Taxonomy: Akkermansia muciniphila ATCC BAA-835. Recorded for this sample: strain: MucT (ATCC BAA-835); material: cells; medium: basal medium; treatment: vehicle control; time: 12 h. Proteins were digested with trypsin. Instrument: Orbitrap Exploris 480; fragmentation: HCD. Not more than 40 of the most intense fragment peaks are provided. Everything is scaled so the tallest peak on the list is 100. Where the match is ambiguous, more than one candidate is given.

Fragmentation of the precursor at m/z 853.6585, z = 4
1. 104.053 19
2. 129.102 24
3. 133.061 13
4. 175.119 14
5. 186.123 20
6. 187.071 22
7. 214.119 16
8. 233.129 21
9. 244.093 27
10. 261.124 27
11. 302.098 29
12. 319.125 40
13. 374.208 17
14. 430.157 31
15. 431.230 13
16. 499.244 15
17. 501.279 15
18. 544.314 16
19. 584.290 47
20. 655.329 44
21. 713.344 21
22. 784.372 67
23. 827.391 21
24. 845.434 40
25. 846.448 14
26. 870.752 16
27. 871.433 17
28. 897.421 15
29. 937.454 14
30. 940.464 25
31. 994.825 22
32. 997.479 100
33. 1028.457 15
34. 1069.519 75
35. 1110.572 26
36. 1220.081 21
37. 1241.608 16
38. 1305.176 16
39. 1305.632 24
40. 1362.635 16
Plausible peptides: {"ADDQPYLGIVSDPRWDGEGVMIGGVEAGSGAHR": "90%"}
Mods: none | Chemical formula: C146H223N43O50S | Calculated monoisotopic mass: 3410.5950 Da | Precursor error: +2.9 ppm | Explained intensity: 72% | Protein match: PDZ/DHR/GLGF domain protein (Amuc_0175, B2ULX5) | Residues: 169-201 | Precursor neutral mass: 3410.605 Da | Order taken from the database: A1-D2, P5-I9, V10-D12, P13-V20, G24-V25, G28-H32
Fragment annotation: 104.053 = M immonium, 175.119 = y1, 187.071 = b2, 214.119 = internal-GGV, 233.129 = internal-PY-CO, 244.093 = internal-DQ, 261.124 = internal-PY, 302.098 = b3, 374.208 = internal-PYL, 430.157 = b4, 431.230 = internal-PYLG, 499.244 = y11²⁺, 544.314 = internal-PYLGI, 584.290 = y6, 655.329 = y7, 713.344 = y21³⁺, 784.372 = y8, 940.464 = y10, 994.825 = y29³⁺, 997.479 = y11, 1069.519 = y21²⁺, 1110.572 = y12, 1220.081 = y24²⁺, 1241.608 = y13, 1305.632 = b25-H2O²⁺